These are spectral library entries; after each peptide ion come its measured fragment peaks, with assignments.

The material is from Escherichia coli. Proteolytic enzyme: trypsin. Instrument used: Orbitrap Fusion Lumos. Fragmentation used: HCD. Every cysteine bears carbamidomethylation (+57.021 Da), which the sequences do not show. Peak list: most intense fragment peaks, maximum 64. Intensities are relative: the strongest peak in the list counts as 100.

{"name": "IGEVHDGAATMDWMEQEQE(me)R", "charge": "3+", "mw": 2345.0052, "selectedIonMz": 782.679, "mz": [159.0922, 175.1195, 178.2883, 193.1012, 272.1727, 302.1147, 318.1785, 348.1237, 416.6949, 433.1555, 440.2633, 446.2376, 467.2272, 476.2322, 482.2156, 554.3065, 575.2552, 575.2803, 599.2661, 632.7686, 651.3116, 678.3085, 683.3006, 686.3119, 692.3061, 703.3394, 724.4125, 748.8203, 757.8264, 758.3285, 773.4222, 776.6757, 779.3703, 814.3727, 815.3574, 822.3482, 822.8491, 832.3822, 839.4396, 850.4078, 886.3776, 933.4456, 946.3969, 950.8989, 951.4557, 952.5250, 963.4229, 1014.9282, 1064.4858, 1066.5671, 1067.5697, 1077.0469, 1082.4958, 1084.4395, 1086.4551, 1093.0331, 1149.5017, 1197.5232, 1214.6372, 1264.5293, 1383.6034, 1398.7150, 1399.7178, 1514.6459], "h": [44.7, 17.6, 14.9, 15.0, 4.8, 5.1, 16.9, 6.0, 5.0, 4.4, 12.3, 22.8, 5.1, 5.8, 8.1, 11.9, 13.5, 30.7, 26.2, 5.3, 5.2, 16.9, 8.4, 6.3, 25.6, 50.6, 11.5, 6.2, 10.9, 11.5, 14.6, 15.3, 8.9, 8.4, 8.7, 10.6, 13.0, 100.0, 14.2, 18.1, 9.0, 10.5, 5.1, 11.5, 18.2, 4.7, 65.1, 6.0, 6.1, 6.0, 7.2, 10.9, 11.1, 7.5, 6.2, 20.2, 19.8, 57.1, 5.6, 22.1, 18.6, 5.9, 8.2, 5.3], "assignment": ["imm. W", "y1", "", "", "", "int. DW", "y2", "int. TMD", "y6++", "int. MDW", "", "y3", "b10-H2O++", "b10++", "y7++", "", "y8++", "y4", "b12++", "y9++", "b6", "", "b13-H2O++", "y5-NH3", "b13++", "y5", "", "y11++", "b14++", "b14++ isotope", "", "precursor-H2O+++", "b8", "y6-H2O", "y6-NH3", "b15++", "b15++ isotope", "y6", "", "b9", "b16++", "b10-H2O", "y7-NH3", "b17++", "b10", "", "y7", "b18++", "b11-H2O", "", "", "", "b11", "", "b19++", "", "y8", "b12", "", "y9", "b13", "", "", "b14"]}
Confidence in the match: 0.90